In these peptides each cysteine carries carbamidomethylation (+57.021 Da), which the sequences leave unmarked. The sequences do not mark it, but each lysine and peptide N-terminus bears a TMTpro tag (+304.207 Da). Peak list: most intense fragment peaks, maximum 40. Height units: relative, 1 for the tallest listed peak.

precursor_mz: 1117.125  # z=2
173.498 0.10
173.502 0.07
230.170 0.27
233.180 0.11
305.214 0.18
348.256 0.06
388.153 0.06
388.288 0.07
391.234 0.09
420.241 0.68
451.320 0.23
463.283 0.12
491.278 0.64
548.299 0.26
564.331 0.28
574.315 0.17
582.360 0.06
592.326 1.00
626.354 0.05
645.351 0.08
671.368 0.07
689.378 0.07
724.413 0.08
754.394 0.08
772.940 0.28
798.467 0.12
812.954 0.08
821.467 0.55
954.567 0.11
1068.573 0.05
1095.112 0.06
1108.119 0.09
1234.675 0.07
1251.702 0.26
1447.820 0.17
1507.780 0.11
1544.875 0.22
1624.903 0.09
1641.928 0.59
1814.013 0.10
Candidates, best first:
* DATPPPVPAERPSYK	confident
Mods: only the fixed ones
Molecular formula: C89[13C]14H163N21[15N]4O29
Monoisotopic mass: 2232.2400 Da
Matched intensity: 82%
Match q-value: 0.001
Species: Rattus norvegicus
Order taken from the database: P6-V7, P8-E10, P12-Y14
Interpreted peaks:
mz,ion
305.214,intact tag
391.234,internal PPPV
420.241,b1+
451.320,y1+
463.283,a2+
491.278,b2+
564.331,a3+
574.315,b3-H2O+
592.326,b3+
626.354,y8++
671.368,b4-H2O+
689.378,b4+
724.413,y10++
772.940,y11++
798.467,y4+
812.954,y12-NH3++
821.467,y12++
954.567,y5+
1108.119,parent-H2O++
1234.675,y8-NH3+
1251.702,y8+
1447.820,y10+
1544.875,y11+
1624.903,y12-NH3+
1641.928,y12+
1814.013,y14+

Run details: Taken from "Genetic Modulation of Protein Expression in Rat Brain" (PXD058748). The sample under study is from Rattus norvegicus. Experimental condition: material: whole brain. Peptides were produced with trypsin as the protease. Fragmentation: HCD; instrument: Orbitrap Fusion.